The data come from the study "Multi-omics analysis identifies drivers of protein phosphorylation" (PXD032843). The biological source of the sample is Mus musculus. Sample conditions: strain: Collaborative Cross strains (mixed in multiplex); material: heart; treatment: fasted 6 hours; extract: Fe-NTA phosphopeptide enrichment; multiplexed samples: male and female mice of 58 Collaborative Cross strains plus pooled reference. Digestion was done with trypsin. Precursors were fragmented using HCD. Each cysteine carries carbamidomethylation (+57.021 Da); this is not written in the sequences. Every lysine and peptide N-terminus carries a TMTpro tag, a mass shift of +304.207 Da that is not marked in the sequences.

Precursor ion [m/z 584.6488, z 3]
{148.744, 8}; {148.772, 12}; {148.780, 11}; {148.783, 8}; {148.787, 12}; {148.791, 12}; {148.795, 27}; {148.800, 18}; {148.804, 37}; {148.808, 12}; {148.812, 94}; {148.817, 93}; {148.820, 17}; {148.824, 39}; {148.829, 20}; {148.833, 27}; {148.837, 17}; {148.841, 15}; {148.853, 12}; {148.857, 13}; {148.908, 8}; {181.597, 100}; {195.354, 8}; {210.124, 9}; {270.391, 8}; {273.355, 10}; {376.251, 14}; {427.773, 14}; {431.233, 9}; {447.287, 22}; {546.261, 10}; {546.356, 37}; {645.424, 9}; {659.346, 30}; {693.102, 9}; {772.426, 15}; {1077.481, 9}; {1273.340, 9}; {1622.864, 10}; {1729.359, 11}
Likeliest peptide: AAVVAS[Phospho]PLLDQQR 99%
Precursor mass error: -3.3 ppm
Explained intensity: 17%
Bonds covered: 8 of 12
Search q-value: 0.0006
From protein: Zinc finger CCCH domain-containing protein 13 (Zc3h13, E9Q784)
Protein's organism: Mus musculus
Stretches of unproven order: A5-P7, Q11-R13
Annotation: y3 +QQR (431.233), y4 +D (546.261), y5 +L (659.346), y6 +L (772.426), b1 +A (376.251), b2 +A (447.287), b3 +V (546.356), b4 +V (645.424)